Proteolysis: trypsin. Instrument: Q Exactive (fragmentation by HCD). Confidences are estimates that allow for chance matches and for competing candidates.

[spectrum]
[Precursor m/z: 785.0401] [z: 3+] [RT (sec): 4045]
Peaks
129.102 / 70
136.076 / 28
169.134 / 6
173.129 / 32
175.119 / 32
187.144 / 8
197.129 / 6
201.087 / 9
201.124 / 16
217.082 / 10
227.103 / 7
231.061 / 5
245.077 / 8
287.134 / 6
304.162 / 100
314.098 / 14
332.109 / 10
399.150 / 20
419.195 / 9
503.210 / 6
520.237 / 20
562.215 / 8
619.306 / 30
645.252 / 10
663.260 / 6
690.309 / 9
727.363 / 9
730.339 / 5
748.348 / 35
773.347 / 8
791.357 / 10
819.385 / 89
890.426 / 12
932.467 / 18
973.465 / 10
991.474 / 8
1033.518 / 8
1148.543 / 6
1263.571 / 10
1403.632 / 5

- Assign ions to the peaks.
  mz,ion
175.119,y(1)
304.162,y(2)
520.237,y(4)
619.306,y(5)
748.348,y(6)
819.385,y(7)
932.467,y(8)
1033.518,y(9)
1148.543,y(10)
1263.571,y(11)
201.124,b(2)
727.363,b(7)
890.426,b(8)
991.474,b(9)
287.134,y(2)-17
503.210,y(4)-17
730.339,y(6)-18
973.465,b(9)-18
1403.632,b(13)-18
173.129,a(2)
201.087,int. AE
217.082,int. DT
227.103,int. PE
231.061,int. DD
245.077,int. DE
314.098,int. DDT-18
332.109,int. DDT
399.150,int. PEGD
562.215,int. PEGDY
663.260,int. PEGDYT
136.076,Imm-Y

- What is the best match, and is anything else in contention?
  SIKPEGDYTVDDTIAEVTDER (very high)

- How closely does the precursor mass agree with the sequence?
  +0.7 ppm, based on a calculated m/z of 785.0396.

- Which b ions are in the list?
  b2, b7, b8 and b9.

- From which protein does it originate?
  V-type ATP synthase alpha chain (atpA, Q73M28), residues 165 to 185.